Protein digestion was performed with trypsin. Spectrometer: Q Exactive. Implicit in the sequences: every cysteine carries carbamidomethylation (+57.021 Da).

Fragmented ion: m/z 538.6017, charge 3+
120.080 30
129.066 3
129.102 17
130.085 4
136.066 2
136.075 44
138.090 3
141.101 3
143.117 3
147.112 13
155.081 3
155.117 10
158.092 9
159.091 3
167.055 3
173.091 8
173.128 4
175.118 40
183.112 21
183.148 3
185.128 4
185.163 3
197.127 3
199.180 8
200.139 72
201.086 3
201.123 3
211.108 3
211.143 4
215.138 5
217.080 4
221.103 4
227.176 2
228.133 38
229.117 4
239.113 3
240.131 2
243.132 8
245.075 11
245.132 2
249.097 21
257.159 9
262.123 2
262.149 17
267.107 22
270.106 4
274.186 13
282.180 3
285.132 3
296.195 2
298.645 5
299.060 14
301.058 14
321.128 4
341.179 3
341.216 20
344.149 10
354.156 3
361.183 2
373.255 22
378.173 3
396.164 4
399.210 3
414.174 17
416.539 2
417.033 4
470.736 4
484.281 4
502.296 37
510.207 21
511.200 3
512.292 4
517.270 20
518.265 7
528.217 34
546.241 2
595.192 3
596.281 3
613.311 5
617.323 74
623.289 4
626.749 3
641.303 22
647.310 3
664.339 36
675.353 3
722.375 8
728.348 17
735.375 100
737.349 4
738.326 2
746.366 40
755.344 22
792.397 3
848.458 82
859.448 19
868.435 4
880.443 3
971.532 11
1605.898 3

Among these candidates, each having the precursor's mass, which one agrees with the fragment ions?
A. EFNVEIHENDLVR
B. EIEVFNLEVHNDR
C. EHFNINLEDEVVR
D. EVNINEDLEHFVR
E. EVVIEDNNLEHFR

Option C.

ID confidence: confident, 99%
Annotated peaks:
F immonium	120.080
y1-NH3	158.092
y1	175.118
a2	239.113
b2-H2O	249.097
y2-NH3	257.159
b2	267.107
y2	274.186
INL internal	341.216
y3	373.255
b6(2+)	378.173
b3-H2O	396.164
b3	414.174
y4-H2O	484.281
y4	502.296
b4-H2O	510.207
b4	528.217
a5	613.311
y5	617.323
b5-H2O	623.289
b5	641.303
y6-H2O	728.348
y6	746.366
b6	755.344
y7	859.448
b7	868.435